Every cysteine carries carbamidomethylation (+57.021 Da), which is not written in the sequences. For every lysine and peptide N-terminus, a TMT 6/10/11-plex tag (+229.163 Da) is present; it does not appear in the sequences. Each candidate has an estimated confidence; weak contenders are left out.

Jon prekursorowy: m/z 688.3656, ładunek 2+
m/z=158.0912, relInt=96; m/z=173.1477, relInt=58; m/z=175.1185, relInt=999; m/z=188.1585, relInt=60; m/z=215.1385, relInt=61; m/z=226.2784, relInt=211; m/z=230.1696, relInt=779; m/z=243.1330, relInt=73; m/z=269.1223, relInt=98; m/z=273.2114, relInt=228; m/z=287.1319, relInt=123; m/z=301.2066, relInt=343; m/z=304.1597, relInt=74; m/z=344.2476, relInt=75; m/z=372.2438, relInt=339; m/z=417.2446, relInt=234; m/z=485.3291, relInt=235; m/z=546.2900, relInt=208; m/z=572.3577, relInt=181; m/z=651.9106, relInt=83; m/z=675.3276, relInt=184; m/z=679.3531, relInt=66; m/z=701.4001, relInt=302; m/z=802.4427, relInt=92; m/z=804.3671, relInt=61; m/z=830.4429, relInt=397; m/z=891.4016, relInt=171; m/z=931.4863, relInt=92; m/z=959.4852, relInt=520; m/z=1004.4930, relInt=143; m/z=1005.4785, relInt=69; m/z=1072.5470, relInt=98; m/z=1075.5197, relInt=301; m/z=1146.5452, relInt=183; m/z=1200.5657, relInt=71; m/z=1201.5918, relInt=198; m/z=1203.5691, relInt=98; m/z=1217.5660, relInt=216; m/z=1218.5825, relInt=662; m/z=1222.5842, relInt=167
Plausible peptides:
1) AALSEEELER, 99%
Modified residues: only the fixed ones | Precursor mass error: -2.0 ppm | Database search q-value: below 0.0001 | Source protein: Eukaryotic translation initiation factor 4 gamma 3 (EIF4G3, O43432) | Residues: 1215-1224 | Residues the ladder does not order: none
Assignments:
  175.1185 y1 +R
  304.1597 y2 +E
  417.2446 y3 +L
  546.2900 y4 +E
  675.3276 y5 +E
  804.3671 y6 +E
  891.4016 y7 +S
  1004.4930 y8 +L
  1075.5197 y9 +A
  301.2066 b1 +A
  372.2438 b2 +A
  485.3291 b3 +L
  572.3577 b4 +S
  701.4001 b5 +E
  830.4429 b6 +E
  959.4852 b7 +E
  158.0912 y1-NH3
  287.1319 y2-NH3
  273.2114 a1
  344.2476 a2
  802.4427 a6
  931.4863 a7
  679.3531 precursor-H2O++
  215.1385 int EL-CO
  243.1330 int EL
  230.1696 cleaved tag

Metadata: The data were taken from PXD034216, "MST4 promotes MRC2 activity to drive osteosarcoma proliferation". organism=Homo sapiens. The sample: strain: SaOS-2; material: osteosarcoma cells; tmt mix: MST4 overexpression and empty vector control, three replicates each. The proteins had been digested by trypsin. How were the spectra acquired? On Orbitrap Fusion, using HCD.